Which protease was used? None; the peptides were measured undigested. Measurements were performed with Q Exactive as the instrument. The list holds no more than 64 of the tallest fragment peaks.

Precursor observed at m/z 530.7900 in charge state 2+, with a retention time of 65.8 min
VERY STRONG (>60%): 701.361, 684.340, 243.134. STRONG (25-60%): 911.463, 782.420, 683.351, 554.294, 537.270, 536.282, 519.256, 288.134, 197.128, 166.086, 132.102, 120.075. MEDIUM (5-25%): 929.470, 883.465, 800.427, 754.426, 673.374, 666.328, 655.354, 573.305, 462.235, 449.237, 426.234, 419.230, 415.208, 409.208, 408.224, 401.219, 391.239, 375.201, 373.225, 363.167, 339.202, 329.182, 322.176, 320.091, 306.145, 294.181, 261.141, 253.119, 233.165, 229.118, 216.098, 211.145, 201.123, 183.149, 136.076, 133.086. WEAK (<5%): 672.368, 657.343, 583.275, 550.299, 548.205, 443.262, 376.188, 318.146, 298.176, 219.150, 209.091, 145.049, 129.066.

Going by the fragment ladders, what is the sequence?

For precursor m/z 530.7900 and charge 2+: neutral mass 1059.565 Da.

Here is the b series, read from the N-terminus and starting from a proton (1.007):
b(n) 339.202: +338.195 = a gap of unknown composition
b(n) 426.234: +87.032 = S
b(n) 554.294: +128.060 = Q
b(n) 701.361: +147.067 = F
b(n) 800.427: +99.066 = V
b(n) 929.470: +129.043 = E
Gap between the last b ion and the whole peptide (MH+, less water): 113.09 = L/I

So far the sequence reads <gap 338.195>SQFVEL, with masses in place of the unread parts. L = Leu or Ile.

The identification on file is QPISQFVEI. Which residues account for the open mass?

QPI weighs 338.195, for the gap of 338.195.
Peptide mass: 1059.560 Da (calculated).

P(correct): 0.99
Peak labels: 132.102 y1, 261.141 y2, 339.202 b3, 426.234 b4, 554.294 b5, 701.361 b6, 800.427 b7, 929.470 b8, 243.134 y2-H2O, 209.091 b2-NH3, 322.176 b3-NH3, 408.224 b4-H2O, 409.208 b4-NH3, 536.282 b5-H2O, 537.270 b5-NH3, 683.351 b6-H2O, 684.340 b6-NH3, 782.420 b7-H2O, 911.463 b8-H2O, 183.149 int PI-CO, 201.123 int IS, 211.145 int PI, 216.098 int SQ, 229.118 int VE, 298.176 int PIS, 329.182 int ISQ, 363.167 int SQF, 375.201 int QFV, 376.188 int FVE, 462.235 int SQFV, 573.305 int PISQF, 672.368 int PISQFV